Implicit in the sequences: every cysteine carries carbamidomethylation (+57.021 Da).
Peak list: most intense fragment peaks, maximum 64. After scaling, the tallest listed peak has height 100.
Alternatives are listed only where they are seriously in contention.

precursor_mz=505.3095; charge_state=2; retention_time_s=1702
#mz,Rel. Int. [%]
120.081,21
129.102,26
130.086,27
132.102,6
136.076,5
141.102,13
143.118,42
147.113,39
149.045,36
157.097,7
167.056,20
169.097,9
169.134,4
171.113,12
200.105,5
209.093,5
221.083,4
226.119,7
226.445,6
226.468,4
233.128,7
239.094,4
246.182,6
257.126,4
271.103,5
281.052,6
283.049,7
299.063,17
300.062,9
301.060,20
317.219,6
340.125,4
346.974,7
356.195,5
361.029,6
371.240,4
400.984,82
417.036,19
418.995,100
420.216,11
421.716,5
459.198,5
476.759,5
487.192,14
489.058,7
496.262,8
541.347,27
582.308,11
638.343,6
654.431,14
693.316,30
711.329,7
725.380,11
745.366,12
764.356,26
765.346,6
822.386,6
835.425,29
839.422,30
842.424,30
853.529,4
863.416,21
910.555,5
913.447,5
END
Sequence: VGAQIGIVPR
Estimated probability: 90%
Close rivals: none
Mods: none | Theoretical neutral mass: 1008.6080 Da | Share of listed intensity explained: 10% | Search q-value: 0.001
Annotation: 371.240: y3; 541.347: y5; 654.431: y6; 853.529: y8; 910.555: y9; 157.097: b2; 356.195: b4; 129.102: a2

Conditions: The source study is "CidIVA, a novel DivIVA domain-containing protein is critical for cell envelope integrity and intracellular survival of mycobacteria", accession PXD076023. Experimental condition: organism: Mycobacterium smegmatis; material: cell lysate immunoprecipitate; treatment: anti-FLAG pull-down; time: 12 h growth. Digestion of the proteins employed trypsin. The fragmentation method was HCD, and the measurements were made on orbitrap.